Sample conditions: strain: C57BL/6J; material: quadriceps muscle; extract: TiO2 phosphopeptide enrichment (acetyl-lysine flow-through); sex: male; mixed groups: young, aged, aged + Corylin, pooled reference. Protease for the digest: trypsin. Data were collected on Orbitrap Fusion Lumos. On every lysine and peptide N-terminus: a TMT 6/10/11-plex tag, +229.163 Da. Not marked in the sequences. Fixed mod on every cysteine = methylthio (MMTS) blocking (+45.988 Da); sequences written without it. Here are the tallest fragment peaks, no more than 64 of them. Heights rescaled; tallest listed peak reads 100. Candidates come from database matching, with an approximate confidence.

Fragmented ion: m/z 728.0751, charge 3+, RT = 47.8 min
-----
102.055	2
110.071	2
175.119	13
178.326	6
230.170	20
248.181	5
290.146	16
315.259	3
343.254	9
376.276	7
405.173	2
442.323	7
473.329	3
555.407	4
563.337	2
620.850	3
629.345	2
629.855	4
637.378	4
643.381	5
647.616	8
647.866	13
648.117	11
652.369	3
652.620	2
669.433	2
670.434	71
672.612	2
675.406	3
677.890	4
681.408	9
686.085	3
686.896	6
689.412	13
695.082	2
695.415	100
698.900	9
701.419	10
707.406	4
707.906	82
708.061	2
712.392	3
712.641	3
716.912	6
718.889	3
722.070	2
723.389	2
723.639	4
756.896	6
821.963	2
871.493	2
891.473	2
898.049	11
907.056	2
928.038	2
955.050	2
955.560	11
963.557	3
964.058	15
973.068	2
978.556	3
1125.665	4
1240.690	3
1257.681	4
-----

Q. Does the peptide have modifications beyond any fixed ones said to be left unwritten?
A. The answer is yes: phosphorylation on S7.

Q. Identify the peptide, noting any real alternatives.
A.
1. LVLDPKS(ph)KEDDR, 0.99

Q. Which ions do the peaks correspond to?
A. imm(E) = 102.055, y1 = 175.119, cleaved tag = 230.170, y2 = 290.146, a1 = 315.259, b1 = 343.254, y3 = 405.173, b2 = 442.323, b3 = 555.407, b4 = 670.434, p-H3PO4 3+ = 695.415, y8-H3PO4 2+ = 707.906, p-H2O 3+ = 722.070, y8 2+ = 756.896, y10-H3PO4 2+ = 821.963, y11-H3PO4 2+ = 871.493, y5 = 891.473, b10-H3PO4 2+ = 898.049, b11-H3PO4 2+ = 955.560